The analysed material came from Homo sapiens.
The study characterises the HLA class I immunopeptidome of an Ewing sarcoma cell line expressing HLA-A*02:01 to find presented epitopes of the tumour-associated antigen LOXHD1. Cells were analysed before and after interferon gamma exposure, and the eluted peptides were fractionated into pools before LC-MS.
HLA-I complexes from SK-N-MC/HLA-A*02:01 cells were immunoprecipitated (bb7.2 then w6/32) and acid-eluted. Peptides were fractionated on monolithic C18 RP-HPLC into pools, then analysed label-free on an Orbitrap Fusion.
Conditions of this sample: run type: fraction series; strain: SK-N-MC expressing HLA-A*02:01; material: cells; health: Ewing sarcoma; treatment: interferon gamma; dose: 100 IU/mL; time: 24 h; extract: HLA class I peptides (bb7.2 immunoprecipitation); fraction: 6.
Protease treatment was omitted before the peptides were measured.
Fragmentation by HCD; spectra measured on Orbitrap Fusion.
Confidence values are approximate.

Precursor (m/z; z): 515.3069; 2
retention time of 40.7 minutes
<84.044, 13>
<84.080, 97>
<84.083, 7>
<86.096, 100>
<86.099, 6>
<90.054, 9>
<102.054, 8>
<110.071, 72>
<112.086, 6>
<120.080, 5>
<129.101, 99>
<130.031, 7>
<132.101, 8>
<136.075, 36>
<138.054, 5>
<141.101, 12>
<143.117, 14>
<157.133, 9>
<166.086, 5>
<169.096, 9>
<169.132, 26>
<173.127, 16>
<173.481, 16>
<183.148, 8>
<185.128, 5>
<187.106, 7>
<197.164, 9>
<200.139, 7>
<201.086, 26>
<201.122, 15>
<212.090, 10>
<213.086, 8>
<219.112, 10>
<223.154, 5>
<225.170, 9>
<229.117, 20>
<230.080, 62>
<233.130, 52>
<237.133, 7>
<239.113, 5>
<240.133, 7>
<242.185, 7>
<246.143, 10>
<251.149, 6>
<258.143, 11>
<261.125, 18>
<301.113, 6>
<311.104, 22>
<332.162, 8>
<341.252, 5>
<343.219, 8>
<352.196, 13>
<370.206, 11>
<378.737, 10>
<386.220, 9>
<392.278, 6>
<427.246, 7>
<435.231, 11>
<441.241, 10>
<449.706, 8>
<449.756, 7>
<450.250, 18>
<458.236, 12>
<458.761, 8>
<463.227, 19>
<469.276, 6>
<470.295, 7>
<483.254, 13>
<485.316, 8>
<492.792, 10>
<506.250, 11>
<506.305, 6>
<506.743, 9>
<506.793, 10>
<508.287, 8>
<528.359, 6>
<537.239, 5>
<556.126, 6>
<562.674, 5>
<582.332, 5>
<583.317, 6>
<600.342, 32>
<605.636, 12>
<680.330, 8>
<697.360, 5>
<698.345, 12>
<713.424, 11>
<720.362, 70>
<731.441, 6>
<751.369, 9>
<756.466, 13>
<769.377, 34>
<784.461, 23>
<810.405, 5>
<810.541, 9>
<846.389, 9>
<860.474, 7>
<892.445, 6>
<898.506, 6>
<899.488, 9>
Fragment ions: 84.08: immonium K-NH3, 86.10: immonium L/I, 112.09: immonium R-NH3, 132.10: y1, 229.12: y2-NH3, 246.14: y2, 441.24: b8-NH3²⁺, 449.76: b8²⁺, 485.32: b4, 506.79: p-NH3²⁺, 582.33: b5-H2O, 583.32: b5-NH3, 600.34: b5, 713.42: b6, 756.47: a7, 784.46: b7, 898.51: b8
Interpretation: RISKDLANI
Conf.: 95%
Elemental formula: C44H80N14O14 | Calculated monoisotopic mass: 1028.5978 Da | Mass error: +1.4 ppm | Matched intensity: 24% | Bonds covered: 5 of 8 | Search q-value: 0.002 | Protein: Complex I assembly factor TIMMDC1, mitochondrial (TIMMDC1, Q9NPL8) | Residues: 69-77 | Order not fixed by the main ion series: R1-K4
Another precursor seems to contribute: M[Oxidation]IANDVHTL/2 at m/z 515.26, with 261.13: b2, 332.16: b3, 370.21: y3, 469.28: y4, 698.35: y6, 769.38: y7